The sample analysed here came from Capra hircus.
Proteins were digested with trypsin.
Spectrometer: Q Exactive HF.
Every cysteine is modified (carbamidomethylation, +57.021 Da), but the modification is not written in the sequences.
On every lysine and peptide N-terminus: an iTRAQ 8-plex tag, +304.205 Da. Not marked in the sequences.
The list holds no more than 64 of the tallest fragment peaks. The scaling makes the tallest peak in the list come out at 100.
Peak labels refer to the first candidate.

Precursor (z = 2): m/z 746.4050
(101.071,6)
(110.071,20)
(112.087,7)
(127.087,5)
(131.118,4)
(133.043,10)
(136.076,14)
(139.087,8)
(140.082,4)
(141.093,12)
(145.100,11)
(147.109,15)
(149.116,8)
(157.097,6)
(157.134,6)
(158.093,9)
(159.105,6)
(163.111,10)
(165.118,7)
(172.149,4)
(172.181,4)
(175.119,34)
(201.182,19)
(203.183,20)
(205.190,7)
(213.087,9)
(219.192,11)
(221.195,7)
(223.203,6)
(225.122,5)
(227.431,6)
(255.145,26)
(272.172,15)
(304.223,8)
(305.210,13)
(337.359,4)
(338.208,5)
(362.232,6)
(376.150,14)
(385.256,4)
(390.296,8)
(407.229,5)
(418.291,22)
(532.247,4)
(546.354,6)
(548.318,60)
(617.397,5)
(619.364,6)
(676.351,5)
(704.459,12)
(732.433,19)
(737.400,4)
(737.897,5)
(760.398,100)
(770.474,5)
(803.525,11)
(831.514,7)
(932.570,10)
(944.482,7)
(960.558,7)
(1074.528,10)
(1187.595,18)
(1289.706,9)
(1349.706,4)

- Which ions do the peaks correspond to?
  175.119 y1 +R; 272.172 y2 +P; 385.256 y3 +L; 548.318 y4 +Y; 760.398 y6 +PD; 1074.528 y9 +QAD; 418.291 b1 +I; 546.354 b2 +Q; 617.397 b3 +A; 732.433 b4 +D; 944.482 b6 +PD; 158.093 y1-NH3; 255.145 y2-NH3; 390.296 a1; 737.400 parent-H2O²⁺; 737.897 parent-NH3²⁺; 213.087 internal DP; 376.150 internal PDY; 101.071 immonium Q; 112.087 immonium R-NH3; 136.076 immonium Y; 305.210 whole tag

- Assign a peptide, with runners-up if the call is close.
  1. IQADPDYLPR (confident, 99%)

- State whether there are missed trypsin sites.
  Zero.

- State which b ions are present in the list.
  b1, b2, b3, b4 and b6.

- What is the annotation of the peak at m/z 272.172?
  The ion at m/z 272.172 is y2, corresponding to the last 2 residues (PR), charge 1+.